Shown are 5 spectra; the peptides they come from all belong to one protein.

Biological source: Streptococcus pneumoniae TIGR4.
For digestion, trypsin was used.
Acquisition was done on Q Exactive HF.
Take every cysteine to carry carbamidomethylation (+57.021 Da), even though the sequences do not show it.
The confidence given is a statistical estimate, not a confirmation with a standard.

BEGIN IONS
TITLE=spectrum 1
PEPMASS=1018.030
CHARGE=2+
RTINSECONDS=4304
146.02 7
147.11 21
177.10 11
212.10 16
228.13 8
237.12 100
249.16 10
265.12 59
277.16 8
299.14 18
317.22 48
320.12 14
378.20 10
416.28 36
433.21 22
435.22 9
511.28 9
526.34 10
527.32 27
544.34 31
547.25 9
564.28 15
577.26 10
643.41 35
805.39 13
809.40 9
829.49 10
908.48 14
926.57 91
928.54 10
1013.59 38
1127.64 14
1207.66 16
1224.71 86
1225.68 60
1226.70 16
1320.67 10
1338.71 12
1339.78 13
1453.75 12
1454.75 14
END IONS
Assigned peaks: y1+ +K (147.11); y3+ +GL (317.22); y4+ +V (416.28); y5+ +Q (544.34); y6+ +V (643.41); y9+ +PSV (926.57); y10+ +S (1013.59); y11+ +N (1127.64); y12+ +P (1224.71); y13+ +N (1338.71); y14+ +D (1453.75); b2+ +TY (265.12); b3+ +L (378.20); b4+ +G (435.22); y5-NH3+ (527.32); y12-NH3+ (1207.66); b5-H2O+ (564.28); a2+ (237.12); int(NP) (212.10); int(VQ) (228.13); int(YL-CO) (249.16); int(YL) (277.16); int(PNS) (299.14); int(GFD) (320.12); int(LGFD) (433.21); int(PSVVQ) (511.28); y14+ iso1 (1454.75)
Assignment: TYLGFDNPNSPSVVQVGLK - 0.99

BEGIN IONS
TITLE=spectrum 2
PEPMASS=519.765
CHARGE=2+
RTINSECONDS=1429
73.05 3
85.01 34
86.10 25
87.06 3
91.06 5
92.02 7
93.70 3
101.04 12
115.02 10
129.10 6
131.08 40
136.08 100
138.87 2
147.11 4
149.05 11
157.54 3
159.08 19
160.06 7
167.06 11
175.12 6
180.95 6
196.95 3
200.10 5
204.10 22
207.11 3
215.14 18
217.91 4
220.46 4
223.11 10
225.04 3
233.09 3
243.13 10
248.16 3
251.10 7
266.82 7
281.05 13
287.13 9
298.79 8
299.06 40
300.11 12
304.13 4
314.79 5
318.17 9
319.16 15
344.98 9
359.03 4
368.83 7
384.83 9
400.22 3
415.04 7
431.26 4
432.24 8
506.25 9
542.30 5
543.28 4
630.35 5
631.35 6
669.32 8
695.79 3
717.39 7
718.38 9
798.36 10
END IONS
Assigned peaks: y1+ +K (147.11); y3+ +NG (318.17); y4+ +I (431.26); y6+ +AQ (630.35); y7+ +S (717.39); b2+ +SA (159.08); y1-H2O+ (129.10); y5-NH3+ (542.30); b3-H2O+ (304.13); a2+ (131.08); int(SAQ) (287.13); int(SAQI) (400.22); imm(L/I) (86.10); imm(N) (87.06); imm(Y) (136.08)
Assignment: SAYSAQINGK - 0.99

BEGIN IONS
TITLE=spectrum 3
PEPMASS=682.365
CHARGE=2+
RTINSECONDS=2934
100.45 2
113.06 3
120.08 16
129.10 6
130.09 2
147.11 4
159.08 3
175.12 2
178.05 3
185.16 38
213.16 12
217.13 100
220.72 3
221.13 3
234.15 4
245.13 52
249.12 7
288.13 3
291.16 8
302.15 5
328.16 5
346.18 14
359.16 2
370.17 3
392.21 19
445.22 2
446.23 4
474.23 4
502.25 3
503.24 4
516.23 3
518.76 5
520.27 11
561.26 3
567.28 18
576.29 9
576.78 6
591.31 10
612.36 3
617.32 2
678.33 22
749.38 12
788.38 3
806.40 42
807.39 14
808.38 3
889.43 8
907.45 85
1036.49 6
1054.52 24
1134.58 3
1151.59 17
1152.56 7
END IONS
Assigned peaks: y1+ +K (147.11); y2+ +S (234.15); y3+ +G (291.16); y4+ +T (392.21); y5+ +Q (520.27); y6+ +A (591.31); y7+ +S (678.33); y8+ +A (749.38); y9+ +G (806.40); y10+ +T (907.45); y11+ +F (1054.52); y12++ +P (576.29); b2+ +IV (213.16); y1-H2O+ (129.10); y1-NH3+ (130.09); y5-H2O+ (502.25); y5-NH3+ (503.24); y9-H2O+ (788.38); y10-H2O+ (889.43); y10-H2O++ (445.22); y11-H2O+ (1036.49); y11-H2O++ (518.76); y12-H2O++ (567.28); y13-NH3++ (617.32); a2+ (185.16); int(TG) (159.08); int(PF-CO) (217.13); int(FT-CO) (221.13); int(PF) (245.13); int(FT) (249.12); int(PFT-H2O) (328.16); int(PFT) (346.18); int(PFTGA) (474.23); imm(F) (120.08)
Assignment: IVPFTGASAQTGSK - 0.99

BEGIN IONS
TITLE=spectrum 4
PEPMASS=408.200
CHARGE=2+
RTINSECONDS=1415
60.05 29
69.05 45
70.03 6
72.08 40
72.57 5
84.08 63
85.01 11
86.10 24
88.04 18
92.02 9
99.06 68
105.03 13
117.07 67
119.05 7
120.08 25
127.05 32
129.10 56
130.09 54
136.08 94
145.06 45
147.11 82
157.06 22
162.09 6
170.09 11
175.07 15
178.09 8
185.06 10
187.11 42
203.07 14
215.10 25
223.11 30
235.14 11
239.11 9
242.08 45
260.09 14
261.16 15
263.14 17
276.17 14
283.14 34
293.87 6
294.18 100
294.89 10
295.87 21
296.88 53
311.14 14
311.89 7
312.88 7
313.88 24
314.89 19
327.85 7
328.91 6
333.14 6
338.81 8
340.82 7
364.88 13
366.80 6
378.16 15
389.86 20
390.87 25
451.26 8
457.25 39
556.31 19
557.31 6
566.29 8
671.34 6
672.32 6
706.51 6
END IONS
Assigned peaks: y1+ +K (147.11); y2+ +F (294.18); y3+ +Y (457.25); y4+ +V (556.31); y5+ +D (671.34); b2+ +GS (145.06); b3+ +D (260.09); y1-H2O+ (129.10); y1-NH3+ (130.09); y2-H2O+ (276.17); b2-H2O+ (127.05); b3-H2O+ (242.08); a2+ (117.07); int(SD-CO) (175.07); int(SD-H2O) (185.06); int(DV-CO) (187.11); int(SD) (203.07); int(DV) (215.10); int(VY-CO) (235.14); int(VY) (263.14); int(YF-CO) (283.14); int(YF) (311.14); imm(S) (60.05); imm(V) (72.08); imm(K-NH3) (84.08); imm(D) (88.04); imm(F) (120.08); imm(Y) (136.08)
Assignment: GSDVYFK - 0.99

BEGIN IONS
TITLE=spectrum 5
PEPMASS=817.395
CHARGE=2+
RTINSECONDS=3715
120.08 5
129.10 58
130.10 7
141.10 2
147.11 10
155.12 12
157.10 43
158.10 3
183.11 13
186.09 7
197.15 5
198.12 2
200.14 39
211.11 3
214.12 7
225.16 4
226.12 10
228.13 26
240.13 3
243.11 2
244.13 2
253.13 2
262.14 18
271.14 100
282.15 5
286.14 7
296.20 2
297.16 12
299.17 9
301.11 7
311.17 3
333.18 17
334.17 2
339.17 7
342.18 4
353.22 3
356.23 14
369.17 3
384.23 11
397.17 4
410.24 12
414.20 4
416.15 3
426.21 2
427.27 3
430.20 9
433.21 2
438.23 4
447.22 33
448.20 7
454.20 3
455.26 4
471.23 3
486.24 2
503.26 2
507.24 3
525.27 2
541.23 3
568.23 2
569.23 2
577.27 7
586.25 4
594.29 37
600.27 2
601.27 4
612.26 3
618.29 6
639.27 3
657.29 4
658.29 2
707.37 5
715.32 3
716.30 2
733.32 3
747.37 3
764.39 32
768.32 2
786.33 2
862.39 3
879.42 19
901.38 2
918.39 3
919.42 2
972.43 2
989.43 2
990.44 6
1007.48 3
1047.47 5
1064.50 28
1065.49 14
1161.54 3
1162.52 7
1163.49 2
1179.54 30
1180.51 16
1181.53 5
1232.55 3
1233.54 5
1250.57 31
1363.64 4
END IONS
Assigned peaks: y1+ +K (147.11); y2+ +D (262.14); y3+ +A (333.18); y4+ +N (447.22); y5+ +F (594.29); y6+ +L (707.37); y7+ +G (764.39); y8+ +D (879.42); y9+ +Q (1007.48); y10+ +G (1064.50); y11+ +D (1179.54); y12+ +A (1250.57); y13+ +L (1363.64); b2+ +GV (157.10); b3+ +N (271.14); b4+ +L (384.23); b5+ +A (455.26); y2-H2O+ (244.13); y4-NH3+ (430.20); y5-NH3+ (577.27); y7-NH3+ (747.37); y8-NH3+ (862.39); y9-NH3+ (990.44); y10-NH3+ (1047.47); y11-NH3+ (1162.52); y12-H2O+ (1232.55); y12-NH3+ (1233.54); b3-H2O+ (253.13); b5-NH3+ (438.23); a2+ (129.10); a4+ (356.23); a5+ (427.27); int(GQ) (186.09); int(NL-CO) (200.14); int(VN) (214.12); int(NL) (228.13); int(DGL) (286.14); int(NLA) (299.17); int(DGQ) (301.11); int(DGLF) (433.21); imm(F) (120.08)
Assignment: GVNLADGQDGLFNADK - 0.99

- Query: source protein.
  Oligopeptide-binding protein AmiA (amiA, P18791).

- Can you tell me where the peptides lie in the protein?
  SAYSAQINGK (350-359), GVNLADGQDGLFNADK (400-415), TYLGFDNPNSPSVVQVGLK (528-546), IVPFTGASAQTGSK (598-611), GSDVYFK (612-618).

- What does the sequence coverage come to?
  They cover 66 of 659 residues (10%).